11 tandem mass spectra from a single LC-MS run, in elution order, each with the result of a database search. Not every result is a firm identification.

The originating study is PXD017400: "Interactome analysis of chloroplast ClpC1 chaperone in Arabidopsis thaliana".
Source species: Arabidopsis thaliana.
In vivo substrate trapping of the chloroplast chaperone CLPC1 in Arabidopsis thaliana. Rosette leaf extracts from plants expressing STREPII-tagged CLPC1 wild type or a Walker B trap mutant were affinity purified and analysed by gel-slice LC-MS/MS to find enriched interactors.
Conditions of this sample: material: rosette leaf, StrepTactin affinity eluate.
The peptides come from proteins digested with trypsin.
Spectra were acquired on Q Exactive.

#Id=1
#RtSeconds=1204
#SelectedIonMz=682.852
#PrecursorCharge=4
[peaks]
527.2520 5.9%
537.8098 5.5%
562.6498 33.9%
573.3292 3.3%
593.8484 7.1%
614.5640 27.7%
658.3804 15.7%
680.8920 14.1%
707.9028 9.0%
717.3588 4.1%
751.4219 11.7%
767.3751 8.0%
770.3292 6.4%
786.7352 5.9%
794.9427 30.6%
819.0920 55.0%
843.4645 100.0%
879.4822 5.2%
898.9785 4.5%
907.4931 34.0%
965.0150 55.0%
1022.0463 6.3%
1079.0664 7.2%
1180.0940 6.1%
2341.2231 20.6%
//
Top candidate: SSVPSNN[+0.9840]IDGAPSSVELSKNRVAVGSR
ID confidence: leaning
Next best: SSVPSN[+0.9840]NIDGAPSSVELSKNRVAVGSR - doubtful
Explained peaks (top candidate): 562.6498 [y16^3+], 593.8484 [y11^2+], 614.5640 [y24^4+], 658.3804 [y12^2+], 707.9028 [y13^2+], 751.4219 [y14^2+], 786.7352 [y23^3+], 794.9427 [y15^2+], 819.0920 [y24^3+], 843.4645 [y16^2+], 898.9785 [y18-NH3^2+], 907.4931 [y18^2+], 965.0150 [y19^2+], 1079.0664 [y21^2+]

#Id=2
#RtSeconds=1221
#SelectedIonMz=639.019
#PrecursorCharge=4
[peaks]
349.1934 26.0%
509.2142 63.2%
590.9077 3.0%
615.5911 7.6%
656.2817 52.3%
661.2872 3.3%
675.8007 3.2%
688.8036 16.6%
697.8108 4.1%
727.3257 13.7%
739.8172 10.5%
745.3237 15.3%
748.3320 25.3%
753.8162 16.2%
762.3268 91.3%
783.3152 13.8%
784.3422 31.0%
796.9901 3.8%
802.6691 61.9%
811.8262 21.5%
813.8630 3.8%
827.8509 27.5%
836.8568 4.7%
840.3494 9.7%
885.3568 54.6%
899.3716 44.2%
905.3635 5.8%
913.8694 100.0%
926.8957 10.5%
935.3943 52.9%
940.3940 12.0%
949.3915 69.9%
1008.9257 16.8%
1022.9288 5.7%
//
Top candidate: FGDENERSRAMTEMN[+0.9840]GAFC[+57.0215]SSR
ID confidence: fairly confident
Next best: -
Explained peaks: 509.2142 [y4], 656.2817 [y5], 688.8036 [b12-H2O^2+], 697.8108 [b12^2+], 727.3257 [y6], 745.3237 [y19^3+], 753.8162 [b13-NH3^2+], 762.3268 [b13^2+], 784.3422 [y7], 802.6691 [y21^3+], 827.8509 [b14^2+], 885.3568 [b15^2+], 899.3716 [y8], 905.3635 [b16-NH3^2+], 913.8694 [b16^2+], 935.3943 [b8], 940.3940 [b17-H2O^2+], 949.3915 [b17^2+], 1022.9288 [b18^2+]

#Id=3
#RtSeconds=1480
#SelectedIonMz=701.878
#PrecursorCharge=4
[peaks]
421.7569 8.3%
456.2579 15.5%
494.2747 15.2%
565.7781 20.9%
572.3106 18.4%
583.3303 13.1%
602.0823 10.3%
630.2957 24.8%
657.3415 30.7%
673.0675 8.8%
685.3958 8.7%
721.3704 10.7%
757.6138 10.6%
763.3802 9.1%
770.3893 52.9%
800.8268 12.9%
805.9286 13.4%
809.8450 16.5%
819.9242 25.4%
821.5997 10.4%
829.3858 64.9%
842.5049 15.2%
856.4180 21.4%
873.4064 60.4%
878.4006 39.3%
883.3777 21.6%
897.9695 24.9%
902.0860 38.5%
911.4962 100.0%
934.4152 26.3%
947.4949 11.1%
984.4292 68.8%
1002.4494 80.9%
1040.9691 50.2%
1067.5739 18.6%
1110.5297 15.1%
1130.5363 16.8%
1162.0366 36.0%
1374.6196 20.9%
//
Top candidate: GIMKPRPVSQAMQDVVGVPEIPRTQA
ID confidence: fairly confident
Next best: -
Explained peaks: 456.2579 [y8^2+], 572.3106 [y5], 583.3303 [b11^2+], 685.3958 [y6], 770.3893 [b14^2+], 819.9242 [b15^2+], 897.9695 [b17^2+], 911.4962 [y8], 947.4949 [b18^2+], 1067.5739 [y10]

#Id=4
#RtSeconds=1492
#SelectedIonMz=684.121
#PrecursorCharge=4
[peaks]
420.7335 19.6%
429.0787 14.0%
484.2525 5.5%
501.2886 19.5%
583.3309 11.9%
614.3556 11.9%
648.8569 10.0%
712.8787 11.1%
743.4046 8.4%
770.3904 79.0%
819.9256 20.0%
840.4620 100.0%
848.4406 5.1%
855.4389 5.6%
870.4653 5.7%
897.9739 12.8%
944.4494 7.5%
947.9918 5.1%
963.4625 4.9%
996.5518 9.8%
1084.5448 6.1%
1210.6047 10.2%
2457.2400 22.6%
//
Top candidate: GIMKPRPVSQAMQDVVGVPEIPRTQ
ID confidence: fairly confident
Next best: -
Explained peaks: 420.7335 [y7^2+], 484.2525 [y4-NH3], 583.3309 [b11^2+], 614.3556 [y5], 648.8569 [b12^2+], 712.8787 [b13^2+], 743.4046 [y6], 770.3904 [b14^2+], 819.9256 [b15^2+], 840.4620 [y7], 897.9739 [b17^2+], 996.5518 [y9]

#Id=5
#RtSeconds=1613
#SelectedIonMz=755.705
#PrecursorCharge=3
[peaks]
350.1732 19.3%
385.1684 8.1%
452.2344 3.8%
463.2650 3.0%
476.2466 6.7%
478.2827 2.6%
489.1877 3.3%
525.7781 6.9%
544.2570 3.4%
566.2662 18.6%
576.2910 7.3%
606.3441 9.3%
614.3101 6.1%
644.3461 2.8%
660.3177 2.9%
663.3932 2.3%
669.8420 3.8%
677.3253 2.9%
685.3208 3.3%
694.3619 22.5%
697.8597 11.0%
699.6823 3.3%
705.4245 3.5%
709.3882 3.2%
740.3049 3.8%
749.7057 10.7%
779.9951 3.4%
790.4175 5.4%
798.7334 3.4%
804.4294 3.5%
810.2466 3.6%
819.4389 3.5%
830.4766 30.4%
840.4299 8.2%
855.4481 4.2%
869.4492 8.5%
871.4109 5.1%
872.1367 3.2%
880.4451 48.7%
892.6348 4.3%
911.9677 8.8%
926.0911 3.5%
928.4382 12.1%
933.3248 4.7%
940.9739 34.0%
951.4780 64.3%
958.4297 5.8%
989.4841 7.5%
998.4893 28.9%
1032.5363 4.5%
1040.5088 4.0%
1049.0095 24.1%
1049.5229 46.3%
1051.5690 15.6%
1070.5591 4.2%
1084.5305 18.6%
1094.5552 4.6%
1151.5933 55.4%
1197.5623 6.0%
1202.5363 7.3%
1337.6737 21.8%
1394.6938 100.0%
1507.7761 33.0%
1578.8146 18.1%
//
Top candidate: PATDGSGTALGWTVAWKNNYR
ID confidence: confident
Next best: -
Explained peaks: 385.1684 [b4], 476.2466 [y7^2+], 525.7781 [y8^2+], 566.2662 [y4], 576.2910 [y9^2+], 677.3253 [y5-NH3], 694.3619 [y5], 697.8597 [y11^2+], 749.7057 [precursor-H2O^3+], 840.4299 [y14^2+], 871.4109 [b10], 880.4451 [y6], 928.4382 [b11], 940.9739 [y17^2+], 951.4780 [y7], 989.4841 [y18-H2O^2+], 998.4893 [y18^2+], 1040.5088 [y19-NH3^2+], 1049.0095 [y19^2+], 1084.5305 [y20^2+], 1151.5933 [y9], 1197.5623 [b13-H2O], 1337.6737 [y10], 1394.6938 [y11], 1507.7761 [y12], 1578.8146 [y13]

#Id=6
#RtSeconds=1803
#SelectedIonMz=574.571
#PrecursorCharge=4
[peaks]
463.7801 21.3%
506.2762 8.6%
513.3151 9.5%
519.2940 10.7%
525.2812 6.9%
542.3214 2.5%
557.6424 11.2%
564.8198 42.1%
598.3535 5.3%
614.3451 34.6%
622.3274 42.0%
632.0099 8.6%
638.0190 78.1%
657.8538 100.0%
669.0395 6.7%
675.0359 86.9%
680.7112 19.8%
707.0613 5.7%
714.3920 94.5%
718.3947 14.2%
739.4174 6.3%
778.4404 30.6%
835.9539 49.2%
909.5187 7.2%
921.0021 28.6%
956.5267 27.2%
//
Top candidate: AALQAGIDKLADCVGLTLGPRGR
ID confidence: confident
Next best: -
Explained peaks: 463.7801 [y9^2+], 513.3151 [y10^2+], 519.2940 [y15^3+], 525.2812 [y5-NH3], 542.3214 [y5], 557.6424 [y16^3+], 564.8198 [y11^2+], 614.3451 [y18^3+], 622.3274 [y12^2+], 638.0190 [y19^3+], 657.8538 [y13^2+], 680.7112 [y20^3+], 714.3920 [y14^2+], 718.3947 [y21^3+], 739.4174 [y7-NH3], 778.4404 [y15^2+], 835.9539 [y16^2+], 909.5187 [y9-NH3], 921.0021 [y18^2+], 956.5267 [y19^2+]

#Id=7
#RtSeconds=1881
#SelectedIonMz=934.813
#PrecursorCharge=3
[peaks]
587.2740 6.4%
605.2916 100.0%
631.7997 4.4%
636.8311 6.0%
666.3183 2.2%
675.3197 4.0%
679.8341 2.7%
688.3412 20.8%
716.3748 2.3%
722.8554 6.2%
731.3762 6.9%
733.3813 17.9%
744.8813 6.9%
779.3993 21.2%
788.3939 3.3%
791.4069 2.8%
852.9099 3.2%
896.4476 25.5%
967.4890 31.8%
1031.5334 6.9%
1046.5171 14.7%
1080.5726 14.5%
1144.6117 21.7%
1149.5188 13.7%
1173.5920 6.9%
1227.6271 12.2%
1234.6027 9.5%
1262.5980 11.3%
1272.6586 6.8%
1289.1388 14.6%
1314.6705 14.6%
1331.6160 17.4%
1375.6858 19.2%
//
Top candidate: IIGFDNTRQVQCISFIAYKPPSFTG
ID confidence: fairly confident
Next best: -
Explained peaks: 587.2740 [y6-H2O], 605.2916 [y6], 636.8311 [b11^2+], 679.8341 [b12-NH3^2+], 688.3412 [b12^2+], 716.3748 [y7-NH3], 733.3813 [y7], 744.8813 [b13^2+], 779.3993 [b14-H2O^2+], 788.3939 [b14^2+], 896.4476 [y8], 967.4890 [y9], 1080.5726 [y10], 1144.6117 [b10], 1227.6271 [y11], 1272.6586 [b11], 1314.6705 [y12], 1375.6858 [b12]

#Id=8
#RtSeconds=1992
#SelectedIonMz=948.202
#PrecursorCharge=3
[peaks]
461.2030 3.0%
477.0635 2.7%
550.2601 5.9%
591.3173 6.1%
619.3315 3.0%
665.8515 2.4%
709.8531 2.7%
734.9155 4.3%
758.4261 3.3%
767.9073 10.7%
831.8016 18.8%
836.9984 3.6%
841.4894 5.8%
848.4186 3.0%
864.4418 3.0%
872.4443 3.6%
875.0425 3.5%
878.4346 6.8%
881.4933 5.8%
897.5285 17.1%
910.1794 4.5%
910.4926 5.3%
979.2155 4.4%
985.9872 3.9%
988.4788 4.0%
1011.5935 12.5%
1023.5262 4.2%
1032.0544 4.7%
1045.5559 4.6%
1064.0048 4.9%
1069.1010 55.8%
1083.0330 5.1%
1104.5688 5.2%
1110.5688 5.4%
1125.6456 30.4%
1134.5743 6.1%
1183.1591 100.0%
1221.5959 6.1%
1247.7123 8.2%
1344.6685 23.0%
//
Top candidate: LSFKDIDEVILVGGSTRIPAVQDLVR as its M+2 isotope
ID confidence: tentative
Next best: -
Explained peaks: 591.3173 [b5], 734.9155 [y14^2+], 831.8016 [y23^3+], 897.5285 [y8], 1011.5935 [y19^2+], 1069.1010 [y20^2+], 1125.6456 [y21^2+], 1183.1591 [y22^2+]

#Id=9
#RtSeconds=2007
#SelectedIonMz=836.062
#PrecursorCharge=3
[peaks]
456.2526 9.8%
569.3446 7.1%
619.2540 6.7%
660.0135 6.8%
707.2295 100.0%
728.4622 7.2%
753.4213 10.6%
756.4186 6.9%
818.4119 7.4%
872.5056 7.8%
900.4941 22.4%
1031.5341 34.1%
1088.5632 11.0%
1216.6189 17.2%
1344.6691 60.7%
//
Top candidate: DALRLPSFMGQQPFDTASYYAQ
ID confidence: fairly confident
Next best: -
Explained peaks: 456.2526 [b4], 569.3446 [b5], 753.4213 [b7], 900.4941 [b8], 1031.5341 [b9], 1088.5632 [b10], 1216.6189 [b11], 1344.6691 [b12]

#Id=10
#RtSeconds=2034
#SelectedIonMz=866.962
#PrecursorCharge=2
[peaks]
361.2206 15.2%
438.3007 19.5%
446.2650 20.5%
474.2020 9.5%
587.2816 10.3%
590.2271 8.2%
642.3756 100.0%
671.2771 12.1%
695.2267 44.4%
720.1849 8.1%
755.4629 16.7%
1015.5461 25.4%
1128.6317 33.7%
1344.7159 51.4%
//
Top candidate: FAGLSEIMEIPVLKGE
ID confidence: fairly confident
Next best: -
Explained peaks: 446.2650 [y4], 587.2816 [b6-H2O], 642.3756 [y6], 755.4629 [y7], 1015.5461 [y9], 1128.6317 [y10], 1344.7159 [y12]

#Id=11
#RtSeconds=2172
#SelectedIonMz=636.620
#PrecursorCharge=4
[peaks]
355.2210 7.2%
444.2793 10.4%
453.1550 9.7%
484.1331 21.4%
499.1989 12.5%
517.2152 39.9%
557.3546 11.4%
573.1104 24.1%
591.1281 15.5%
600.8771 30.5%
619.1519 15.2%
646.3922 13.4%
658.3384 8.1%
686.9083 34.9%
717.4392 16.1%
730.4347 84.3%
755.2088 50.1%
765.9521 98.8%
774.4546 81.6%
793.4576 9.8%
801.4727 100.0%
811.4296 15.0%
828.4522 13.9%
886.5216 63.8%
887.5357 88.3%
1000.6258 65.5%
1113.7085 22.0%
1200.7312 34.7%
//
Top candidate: ADVSTIALGIAASTASIILGAGTKGKR as its M+1 isotope
ID confidence: confident
Next best: -
Explained peaks: 444.2793 [y9^2+], 557.3546 [y11^2+], 600.8771 [y12^2+], 646.3922 [y6], 658.3384 [b7], 686.9083 [y14^2+], 717.4392 [y7], 730.4347 [y15^2+], 765.9521 [y16^2+], 774.4546 [y8], 801.4727 [y17^2+], 828.4522 [b9], 886.5216 [y19^2+], 887.5357 [y9], 1000.6258 [y10], 1113.7085 [y11], 1200.7312 [y12]